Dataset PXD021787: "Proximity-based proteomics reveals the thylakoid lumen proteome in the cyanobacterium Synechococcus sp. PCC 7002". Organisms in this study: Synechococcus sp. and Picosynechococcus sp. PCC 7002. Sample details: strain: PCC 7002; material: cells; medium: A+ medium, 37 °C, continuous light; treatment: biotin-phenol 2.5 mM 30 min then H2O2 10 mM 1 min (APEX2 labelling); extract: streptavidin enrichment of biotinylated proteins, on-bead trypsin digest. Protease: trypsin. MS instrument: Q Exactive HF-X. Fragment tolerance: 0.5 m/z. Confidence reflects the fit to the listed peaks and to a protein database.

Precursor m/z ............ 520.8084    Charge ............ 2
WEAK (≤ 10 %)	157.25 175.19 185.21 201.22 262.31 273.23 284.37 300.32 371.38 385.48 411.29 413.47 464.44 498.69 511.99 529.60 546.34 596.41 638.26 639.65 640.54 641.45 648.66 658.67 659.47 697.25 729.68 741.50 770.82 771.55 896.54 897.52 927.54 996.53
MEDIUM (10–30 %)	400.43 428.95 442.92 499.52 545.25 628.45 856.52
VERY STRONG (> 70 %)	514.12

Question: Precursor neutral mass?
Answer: Evaluating 2 × (m/z − 1.00728) gives 1039.602 Da.

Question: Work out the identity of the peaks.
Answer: y1 175.19, y3 400.43, y4 499.52, y5 628.45, y6 741.50, y6²⁺ 371.38, y7 856.52, y7²⁺ 428.95, y8²⁺ 464.44, b3 300.32, a4 385.48, parent-H2O²⁺ 511.99

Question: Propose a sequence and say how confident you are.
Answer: LADIEVPKR
Probability correct: 99%

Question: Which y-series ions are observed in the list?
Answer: y1, y3, y4, y5, y6, y7 and y8.

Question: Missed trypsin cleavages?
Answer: 1, after K8.

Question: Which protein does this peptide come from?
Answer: NAD(P)H-quinone oxidoreductase subunit H (ndhH, Q8KX37, Picosynechococcus sp.), residues 89 to 97.